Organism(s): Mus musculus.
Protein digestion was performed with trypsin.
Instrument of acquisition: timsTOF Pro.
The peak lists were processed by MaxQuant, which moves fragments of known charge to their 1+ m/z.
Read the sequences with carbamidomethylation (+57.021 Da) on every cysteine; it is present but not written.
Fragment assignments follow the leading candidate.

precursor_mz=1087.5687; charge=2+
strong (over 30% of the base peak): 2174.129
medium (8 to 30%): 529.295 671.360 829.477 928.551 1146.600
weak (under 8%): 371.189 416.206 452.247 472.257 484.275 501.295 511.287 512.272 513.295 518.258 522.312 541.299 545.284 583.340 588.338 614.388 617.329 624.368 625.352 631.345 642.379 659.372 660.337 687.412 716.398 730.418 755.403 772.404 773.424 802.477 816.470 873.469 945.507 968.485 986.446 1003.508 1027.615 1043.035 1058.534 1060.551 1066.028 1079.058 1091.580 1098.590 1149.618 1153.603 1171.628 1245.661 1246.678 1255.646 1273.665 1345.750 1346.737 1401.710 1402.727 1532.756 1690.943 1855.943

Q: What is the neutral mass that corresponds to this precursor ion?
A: By the relation M = (m/z − 1.00728) × 2, M is 2173.123 Da.

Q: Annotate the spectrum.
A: [(671.360, "y5"), (772.404, "y6 +T"), (873.469, "y7 +T"), (1058.534, "y9 +NA"), (1171.628, "y10 +L"), (1401.710, "y12 +ET"), (1532.756, "y13 +M"), (416.206, "b4"), (529.295, "b5 +L"), (642.379, "b6 +L"), (773.424, "b7 +M"), (1003.508, "b9 +ET"), (1402.727, "b13"), (1153.603, "y10-H2O"), (1255.646, "y11-NH3"), (1855.943, "y16-NH3"), (511.287, "b5-H2O"), (512.272, "b5-NH3"), (624.368, "b6-H2O"), (625.352, "b6-NH3"), (755.403, "b7-H2O"), (1098.590, "b10-H2O"), (614.388, "a6"), (1079.058, "p-NH3²⁺"), (2174.129, "p"), (371.189, "internal ATTP"), (472.257, "internal NLLM")]

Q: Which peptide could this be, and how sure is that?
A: TSLNLLMETLNATTPHYVR [99%]

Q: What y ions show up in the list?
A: y5, y6, y7, y9, y10, y12 and y13.

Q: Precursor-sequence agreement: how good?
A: +1.2 ppm, based on a calculated m/z of 1087.5673.